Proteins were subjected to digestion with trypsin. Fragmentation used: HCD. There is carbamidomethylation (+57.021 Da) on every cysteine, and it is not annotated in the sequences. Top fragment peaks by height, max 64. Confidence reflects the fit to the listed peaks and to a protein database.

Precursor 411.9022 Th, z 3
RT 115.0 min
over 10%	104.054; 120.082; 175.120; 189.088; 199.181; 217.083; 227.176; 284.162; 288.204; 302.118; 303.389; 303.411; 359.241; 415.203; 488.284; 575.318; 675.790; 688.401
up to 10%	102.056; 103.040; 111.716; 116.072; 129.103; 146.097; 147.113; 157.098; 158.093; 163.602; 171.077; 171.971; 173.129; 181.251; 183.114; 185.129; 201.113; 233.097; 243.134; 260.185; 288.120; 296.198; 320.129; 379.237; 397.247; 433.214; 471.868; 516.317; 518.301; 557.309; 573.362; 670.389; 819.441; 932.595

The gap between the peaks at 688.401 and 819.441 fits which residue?
The match is methionine (M): gap 131.040, residue mass 131.040.

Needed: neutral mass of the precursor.
Neutral mass = 3 × (m/z − 1.00728) = 1232.685 Da.

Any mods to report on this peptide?
No modification to report.

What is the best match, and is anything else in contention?
ILSTMLSEAIR - 0.99

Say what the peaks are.
175.120 y1, 288.204 y2, 359.241 y3, 488.284 y4, 575.318 y5, 688.401 y6, 819.441 y7, 227.176 b2, 158.093 y1-NH3, 557.309 y5-H2O, 670.389 y6-H2O, 296.198 b3-H2O, 397.247 b4-H2O, 199.181 a2, 171.077 internal ST-H2O, 185.129 internal AI, 189.088 internal ST, 217.083 internal SE, 233.097 internal TM, 288.120 internal SEA, 302.118 internal STM-H2O, 320.129 internal STM, 433.214 internal LSTM, 102.056 imm(E), 104.054 imm(M)

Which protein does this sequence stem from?
Trifunctional enzyme subunit alpha, mitochondrial (Mtpalpha, Q9V397), residues 562 to 572.

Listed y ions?
y1, y2, y3, y4, y5, y6 and y7.

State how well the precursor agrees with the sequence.
Compared with the calculated m/z (411.9006), the error amounts to +4.0 ppm.